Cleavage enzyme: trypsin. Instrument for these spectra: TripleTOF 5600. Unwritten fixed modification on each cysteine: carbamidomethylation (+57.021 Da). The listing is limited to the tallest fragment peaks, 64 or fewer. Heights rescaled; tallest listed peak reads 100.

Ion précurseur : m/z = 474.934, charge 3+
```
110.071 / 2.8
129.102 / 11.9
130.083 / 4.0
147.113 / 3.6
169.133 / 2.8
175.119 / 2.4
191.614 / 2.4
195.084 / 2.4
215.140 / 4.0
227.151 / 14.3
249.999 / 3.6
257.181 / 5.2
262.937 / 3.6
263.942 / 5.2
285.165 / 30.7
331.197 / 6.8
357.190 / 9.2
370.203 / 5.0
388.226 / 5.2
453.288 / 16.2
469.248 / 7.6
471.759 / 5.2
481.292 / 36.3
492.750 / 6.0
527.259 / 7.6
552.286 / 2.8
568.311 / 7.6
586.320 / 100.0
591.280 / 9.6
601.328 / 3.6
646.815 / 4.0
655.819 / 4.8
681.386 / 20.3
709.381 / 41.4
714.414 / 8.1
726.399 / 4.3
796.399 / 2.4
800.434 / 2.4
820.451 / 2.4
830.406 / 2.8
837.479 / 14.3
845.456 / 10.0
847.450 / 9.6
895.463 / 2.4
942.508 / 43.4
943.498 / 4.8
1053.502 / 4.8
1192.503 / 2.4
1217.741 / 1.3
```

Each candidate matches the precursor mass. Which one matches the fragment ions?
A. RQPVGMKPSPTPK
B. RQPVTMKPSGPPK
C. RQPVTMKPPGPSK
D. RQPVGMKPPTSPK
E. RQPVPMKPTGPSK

Answer E: RQPVPMKPTGPSK.

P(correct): 0.99
Peak labels:
y6 586.320
y9 942.508
b6 709.381
b4 481.292
b2 285.165
a6 681.386
b7 837.479
y1-H2O 129.102
y8 845.456
y7 714.414
y6-H2O 568.311
y3 331.197
y9²⁺ 471.759
y4-H2O 370.203
y1 147.113
b3²⁺ 191.614
b7-NH3 820.451